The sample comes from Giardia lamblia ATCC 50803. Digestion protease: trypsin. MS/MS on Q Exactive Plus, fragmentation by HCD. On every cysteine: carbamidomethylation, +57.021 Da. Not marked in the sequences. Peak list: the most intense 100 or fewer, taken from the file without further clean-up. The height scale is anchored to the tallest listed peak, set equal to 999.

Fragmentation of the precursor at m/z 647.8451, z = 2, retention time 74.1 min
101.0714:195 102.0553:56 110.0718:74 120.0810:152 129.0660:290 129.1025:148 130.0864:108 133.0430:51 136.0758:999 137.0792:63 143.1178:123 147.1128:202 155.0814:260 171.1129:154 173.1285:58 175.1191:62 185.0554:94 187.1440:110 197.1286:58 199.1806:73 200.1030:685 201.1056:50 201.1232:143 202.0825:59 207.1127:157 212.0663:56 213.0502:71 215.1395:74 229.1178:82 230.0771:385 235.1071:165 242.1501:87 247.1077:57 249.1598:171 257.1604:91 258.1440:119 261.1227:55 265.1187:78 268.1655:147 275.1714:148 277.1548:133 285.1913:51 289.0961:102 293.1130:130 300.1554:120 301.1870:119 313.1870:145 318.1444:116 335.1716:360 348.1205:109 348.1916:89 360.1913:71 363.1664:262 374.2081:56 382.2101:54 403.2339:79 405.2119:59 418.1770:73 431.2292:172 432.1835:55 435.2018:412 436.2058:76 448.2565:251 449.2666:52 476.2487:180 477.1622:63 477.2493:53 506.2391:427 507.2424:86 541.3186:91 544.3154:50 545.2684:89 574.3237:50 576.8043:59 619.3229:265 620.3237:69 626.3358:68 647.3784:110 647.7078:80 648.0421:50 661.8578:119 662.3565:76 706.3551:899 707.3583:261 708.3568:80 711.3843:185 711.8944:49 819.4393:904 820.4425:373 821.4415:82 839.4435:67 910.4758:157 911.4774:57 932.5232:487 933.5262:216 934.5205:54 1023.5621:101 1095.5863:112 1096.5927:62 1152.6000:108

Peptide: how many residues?
Residue count: 12.

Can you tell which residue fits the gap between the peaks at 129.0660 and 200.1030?
The peaks are 71.0370 apart, matching alanine (A) with residue mass 71.0371.

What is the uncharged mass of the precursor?
Computed: 1293.676 Da. Method: (m/z − 1.00728) × 2.

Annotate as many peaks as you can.
y1 147.1128; y2 275.1714; y3 435.2018; y4 506.2391; y5 619.3229; y6 706.3551; y7 819.4393; y8 932.5232; y9 1095.5863; b2 129.0660; b3 200.1030; b4 363.1664; b5 476.2487; y1-H2O 129.1025; y1-NH3 130.0864; y2-H2O 257.1604; y2-NH3 258.1440; y3-NH3 418.1770; a2 101.0714; a4 335.1716; a5 448.2565; internal LS-CO 173.1285; internal LS 201.1232; internal AY-CO 207.1127; internal AY 235.1071; internal YL-CO 249.1598; internal YL 277.1548; internal CQ 289.0961; internal AYL 348.1916; imm. C(cam) 133.0430; imm. Y 136.0758; imm. Y+i 137.0792; b3+i 201.1056; y3+i 436.2058; b5+i 477.2493; y4+i 507.2424; y5+i 620.3237; y6+i 707.3583; y6+2i 708.3568; y7+i 820.4425; y7+2i 821.4415; y8+i 933.5262; y9+i 1096.5927

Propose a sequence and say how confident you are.
GAAYLLSLACQK, confident

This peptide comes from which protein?
Alpha-7.1 giardin (GL50803_00103373, E2RTP6, Giardia intestinalis), residues 323 to 334; the same sequence is also encoded elsewhere (other genes: 2).

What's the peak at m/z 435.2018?
m/z 435.2018, ion y3, the last 3 residues (CQK), charge 1+.

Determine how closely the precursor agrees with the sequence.
The error is +0.4 ppm relative to the theoretical m/z of 647.8448.